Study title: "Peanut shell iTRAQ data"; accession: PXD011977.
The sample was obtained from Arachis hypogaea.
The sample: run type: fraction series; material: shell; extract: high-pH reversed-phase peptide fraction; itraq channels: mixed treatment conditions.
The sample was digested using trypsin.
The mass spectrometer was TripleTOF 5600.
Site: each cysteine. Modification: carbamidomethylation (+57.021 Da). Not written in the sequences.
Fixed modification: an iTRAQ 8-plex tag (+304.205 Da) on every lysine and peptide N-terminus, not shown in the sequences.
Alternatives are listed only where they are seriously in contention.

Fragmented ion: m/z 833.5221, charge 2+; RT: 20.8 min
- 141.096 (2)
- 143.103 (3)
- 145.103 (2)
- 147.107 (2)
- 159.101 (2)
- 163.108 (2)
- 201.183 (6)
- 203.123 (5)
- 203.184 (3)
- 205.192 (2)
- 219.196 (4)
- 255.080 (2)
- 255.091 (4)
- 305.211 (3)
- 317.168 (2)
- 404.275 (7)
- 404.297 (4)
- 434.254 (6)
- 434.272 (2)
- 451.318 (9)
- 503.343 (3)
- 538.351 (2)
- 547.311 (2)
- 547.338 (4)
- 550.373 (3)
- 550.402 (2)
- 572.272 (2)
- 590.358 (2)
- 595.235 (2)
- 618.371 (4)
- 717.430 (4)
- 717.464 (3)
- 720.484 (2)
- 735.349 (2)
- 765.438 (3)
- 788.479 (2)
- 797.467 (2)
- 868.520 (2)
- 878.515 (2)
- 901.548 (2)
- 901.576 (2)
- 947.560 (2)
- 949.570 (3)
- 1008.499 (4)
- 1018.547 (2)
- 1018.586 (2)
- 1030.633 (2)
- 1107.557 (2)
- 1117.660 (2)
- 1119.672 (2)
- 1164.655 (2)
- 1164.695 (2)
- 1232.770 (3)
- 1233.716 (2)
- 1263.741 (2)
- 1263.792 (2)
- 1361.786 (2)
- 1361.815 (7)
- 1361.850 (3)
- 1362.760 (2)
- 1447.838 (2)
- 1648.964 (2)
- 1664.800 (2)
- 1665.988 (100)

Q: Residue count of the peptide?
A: The peptide has 10 residues.

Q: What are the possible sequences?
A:
1. ELAVAIEGQK (very high)

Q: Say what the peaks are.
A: y(1) = 451.318 | y(4) = 765.438 | y(5) = 878.515 | y(6) = 949.570 | y(8) = 1119.672 | y(9) = 1232.770 | b(1) = 434.254 | b(2) = 547.338 | b(3) = 618.371 | b(5) = 788.479 | b(6) = 901.576 | y(7)-18 = 1030.633 | p = 1665.988 | intact tag = 305.211